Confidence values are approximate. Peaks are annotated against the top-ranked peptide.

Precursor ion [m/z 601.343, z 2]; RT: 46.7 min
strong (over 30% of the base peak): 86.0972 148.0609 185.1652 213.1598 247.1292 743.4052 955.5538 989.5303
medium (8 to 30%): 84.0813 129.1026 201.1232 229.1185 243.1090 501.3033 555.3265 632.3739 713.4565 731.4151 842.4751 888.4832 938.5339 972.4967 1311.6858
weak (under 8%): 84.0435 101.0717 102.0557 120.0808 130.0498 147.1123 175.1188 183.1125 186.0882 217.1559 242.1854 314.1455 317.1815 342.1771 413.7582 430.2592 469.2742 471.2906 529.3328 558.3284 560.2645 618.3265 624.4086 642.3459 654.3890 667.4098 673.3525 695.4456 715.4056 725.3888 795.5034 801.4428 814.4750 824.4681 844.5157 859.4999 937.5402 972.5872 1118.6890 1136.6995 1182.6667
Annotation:
* 84.0435 = imm E-18
* 84.0813 = imm K-17
* 86.0972 = imm L/I
* 101.0717 = imm Q
* 102.0557 = imm E
* 130.0498 = y1-18
* 148.0609 = y1
* 183.1125 = internal-VT-18
* 185.1652 = a2
* 186.0882 = internal-GQ
* 201.1232 = internal-VT
* 213.1598 = b2
* 229.1185 = y2-18
* 242.1854 = internal-KL
* 243.1090 = internal-GGQ
* 247.1292 = y2
* 314.1455 = internal-AGGQ
* 317.1815 = internal-TSK
* 342.1771 = internal-GGQV
* 469.2742 = b10-18(2+)
* 529.3328 = b5
* 560.2645 = y6
* 624.4086 = b6-18
* 673.3525 = y7
* 695.4456 = b7-18
* 713.4565 = b7
* 801.4428 = y8
* 888.4832 = y9
* 937.5402 = b10-18
* 938.5339 = b10-17
* 955.5538 = b10
* 972.4967 = y10-17
* 989.5303 = y10
Call: LVTSKLAGGQVE
Probability: 99%
Modified residues: none
Molecular formula: C52H92N14O18
Theoretical neutral mass: 1200.6714 Da
Bonds covered: 8 of 11
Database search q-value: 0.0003
Taxon: Homo sapiens
Order taken from the database: L1-V2, G8-Q10

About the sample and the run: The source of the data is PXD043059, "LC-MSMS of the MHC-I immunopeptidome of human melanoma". Source organism: Homo sapiens. Conditions of this sample: extract: MHC class I immunoprecipitated peptides. The workflow contained no protease digestion step. MS/MS acquired on orbitrap.